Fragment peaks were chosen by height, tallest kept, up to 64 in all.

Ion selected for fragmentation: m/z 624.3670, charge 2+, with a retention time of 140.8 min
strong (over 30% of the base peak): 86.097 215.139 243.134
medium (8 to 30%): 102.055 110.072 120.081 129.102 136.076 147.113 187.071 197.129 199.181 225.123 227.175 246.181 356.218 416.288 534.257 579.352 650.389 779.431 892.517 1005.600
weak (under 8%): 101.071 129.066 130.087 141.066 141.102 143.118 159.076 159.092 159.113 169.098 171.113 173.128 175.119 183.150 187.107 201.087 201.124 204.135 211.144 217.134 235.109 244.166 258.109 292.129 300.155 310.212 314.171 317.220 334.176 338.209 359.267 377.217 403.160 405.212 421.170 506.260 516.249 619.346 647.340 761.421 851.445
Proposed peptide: ELILEAYGIVK
Match confidence: 0.99
PTMs: none
Calculated monoisotopic mass: 1246.7173 Da
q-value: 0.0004
Species: Caenorhabditis elegans
Measured neutral mass: 1246.719 Da
Order not shown by the fragments: E1-L2
Ion assignments:
* 147.11 = y1
* 246.18 = y2
* 359.27 = y3
* 416.29 = y4
* 579.35 = y5
* 650.39 = y6
* 779.43 = y7
* 892.52 = y8
* 1005.60 = y9
* 243.13 = b2
* 356.22 = b3
* 129.10 = y1-H2O
* 130.09 = y1-NH3
* 761.42 = y7-H2O
* 225.12 = b2-H2O
* 338.21 = b3-H2O
* 102.06 = a1
* 215.14 = a2
* 143.12 = internal GI-CO
* 171.11 = internal GI
* 199.18 = internal LI-CO
* 201.09 = internal EA
* 227.18 = internal LI
* 235.11 = internal AY
* 292.13 = internal AYG
* 314.17 = internal LEA
* 334.18 = internal YGI
* 405.21 = internal AYGI
* 421.17 = internal EAYG
* 86.10 = imm L/I
* 136.08 = imm Y

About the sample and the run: The study covers Caenorhabditis elegans and Homo sapiens. Cleavage enzyme: trypsin. Instrument: Q Exactive HF; fragmentation: HCD.